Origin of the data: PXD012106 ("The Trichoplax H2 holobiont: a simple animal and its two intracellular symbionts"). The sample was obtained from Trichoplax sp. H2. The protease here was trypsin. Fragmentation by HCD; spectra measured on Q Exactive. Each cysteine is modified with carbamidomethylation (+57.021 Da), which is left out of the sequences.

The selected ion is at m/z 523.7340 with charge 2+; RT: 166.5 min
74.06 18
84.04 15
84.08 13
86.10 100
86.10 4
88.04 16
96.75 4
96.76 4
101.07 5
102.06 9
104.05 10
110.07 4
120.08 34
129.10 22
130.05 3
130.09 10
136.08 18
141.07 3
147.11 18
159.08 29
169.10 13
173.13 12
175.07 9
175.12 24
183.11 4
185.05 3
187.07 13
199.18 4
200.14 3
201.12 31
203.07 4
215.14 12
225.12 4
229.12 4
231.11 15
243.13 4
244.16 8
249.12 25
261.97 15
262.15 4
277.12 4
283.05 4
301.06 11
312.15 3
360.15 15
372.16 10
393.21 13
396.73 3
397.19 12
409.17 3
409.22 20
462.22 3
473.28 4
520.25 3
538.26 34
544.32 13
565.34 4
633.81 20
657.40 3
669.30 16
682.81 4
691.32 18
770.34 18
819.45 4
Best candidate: EFTMEFSR
Conf.: 0.99
Not ruled out: none in contention
Chemical formula: C46H67N11O15S | Precursor error: -0.4 ppm | Bond coverage: 6 of 7 | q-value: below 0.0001 | Source protein: Calcium-transporting ATPase (TRIADDRAFT_28963, B3S4L8) | Measured neutral mass: 1045.453 Da | Stretches of unproven order: E1-F2
Fragment matches: 538.26 (y4); 120.08 (immonium F); 249.12 (a2); 175.12 (y1); 409.22 (y3); 74.06 (immonium T); 770.34 (y6); 669.30 (y5); 84.04 (immonium E-H2O); 360.15 (b3-H2O); 104.05 (immonium M); 102.06 (a1); 262.15 (y2); 277.12 (b2); 520.25 (y4-H2O)